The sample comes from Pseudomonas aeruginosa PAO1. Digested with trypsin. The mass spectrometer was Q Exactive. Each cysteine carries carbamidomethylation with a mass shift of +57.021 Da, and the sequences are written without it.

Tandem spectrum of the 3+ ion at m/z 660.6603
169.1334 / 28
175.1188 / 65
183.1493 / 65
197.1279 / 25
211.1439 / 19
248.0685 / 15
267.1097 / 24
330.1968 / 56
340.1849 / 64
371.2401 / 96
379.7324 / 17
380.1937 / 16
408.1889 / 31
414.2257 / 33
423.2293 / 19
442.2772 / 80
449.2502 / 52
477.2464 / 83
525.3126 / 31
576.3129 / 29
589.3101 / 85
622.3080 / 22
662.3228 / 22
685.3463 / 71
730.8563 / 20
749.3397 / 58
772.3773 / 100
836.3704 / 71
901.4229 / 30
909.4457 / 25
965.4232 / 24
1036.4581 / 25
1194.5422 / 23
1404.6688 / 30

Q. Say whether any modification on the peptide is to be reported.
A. Yes: oxidation on M14.

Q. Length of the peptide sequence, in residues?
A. It contains 18 residues.

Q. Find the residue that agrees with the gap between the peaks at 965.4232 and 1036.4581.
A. Observed 71.0349, residue mass 71.0371, matched to alanine (A).

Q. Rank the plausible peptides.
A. VPLEHPLGTAESCM[+15.9949]APVR, 99%

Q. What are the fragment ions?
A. 169.1334 a2; 175.1188 y1; 183.1493 int(PL-CO); 197.1279 b2; 211.1439 int(PL); 248.0685 int(SC); 267.1097 int(EH); 340.1849 int(PLE); 371.2401 y3; 380.1937 int(LEH); 442.2772 y4; 477.2464 int(PLEH); 525.3126 y5-CH4SO; 576.3129 b5; 589.3101 y5; 685.3463 y6-CH4SO; 749.3397 y6; 772.3773 y7-CH4SO; 836.3704 y7; 901.4229 y8-CH4SO; 965.4232 y8; 1036.4581 y9; 1194.5422 y11; 1404.6688 y13

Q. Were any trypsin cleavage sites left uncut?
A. Zero missed sites.

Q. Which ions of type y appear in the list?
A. y1, y3, y4, y5, y6, y7, y8, y9, y11 and y13.

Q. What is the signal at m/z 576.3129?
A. m/z: 576.3129 | Ion: b5 | Description: the first 5 residues (VPLEH), charge 1+